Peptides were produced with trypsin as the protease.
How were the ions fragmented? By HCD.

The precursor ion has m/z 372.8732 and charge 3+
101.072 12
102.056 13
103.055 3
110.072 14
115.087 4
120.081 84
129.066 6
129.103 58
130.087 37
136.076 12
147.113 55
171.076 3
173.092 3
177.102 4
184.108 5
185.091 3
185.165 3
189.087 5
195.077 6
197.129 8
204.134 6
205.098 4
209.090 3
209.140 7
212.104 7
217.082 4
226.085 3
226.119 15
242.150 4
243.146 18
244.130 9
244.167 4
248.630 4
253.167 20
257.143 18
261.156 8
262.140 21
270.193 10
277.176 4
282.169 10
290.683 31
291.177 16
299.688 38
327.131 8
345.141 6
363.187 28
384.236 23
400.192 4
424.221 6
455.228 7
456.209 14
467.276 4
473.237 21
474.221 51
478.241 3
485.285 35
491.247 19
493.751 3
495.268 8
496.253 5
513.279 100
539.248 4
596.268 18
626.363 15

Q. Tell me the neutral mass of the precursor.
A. The neutral mass is 1115.598 Da, from (m/z − 1.00728) × 3.

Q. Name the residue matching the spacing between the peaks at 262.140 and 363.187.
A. Taking the difference yields 101.047, in agreement with threonine (T), residue mass 101.048.

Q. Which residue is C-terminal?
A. Lysine, written K.

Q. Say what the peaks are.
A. y1 +K = 147.113 | y2 +D = 262.140 | y3 +T = 363.187 | y4 +Q = 491.247 | b2 +LR = 270.193 | b3 +N = 384.236 | b4 +E = 513.279 | b4++ = 257.143 | b5 +L = 626.363 | y1-H2O = 129.103 | y1-NH3 = 130.087 | y2-H2O = 244.130 | y3-H2O++ = 173.092 | y4-H2O = 473.237 | y4-NH3 = 474.221 | y8-NH3++ = 493.751 | b2-NH3 = 253.167 | b3-NH3++ = 184.108 | b4-H2O = 495.268 | b4-NH3 = 496.253 | b4-NH3++ = 248.630 | a4 = 485.285 | internal-TD-CO = 189.087 | internal-TD = 217.082 | internal-LQ = 242.150 | internal-QTD-H2O = 327.131 | internal-QTD = 345.141 | internal-RNE = 400.192 | immonium Q = 101.072 | immonium E = 102.056

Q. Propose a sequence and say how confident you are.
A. LRNELQTDK [99%]

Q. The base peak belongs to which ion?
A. m/z 513.279 corresponds to b4, i.e. the first 4 residues (LRNE), charge 1+.

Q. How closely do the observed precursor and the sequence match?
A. Theoretical m/z = 372.8718, thus error = +3.8 ppm.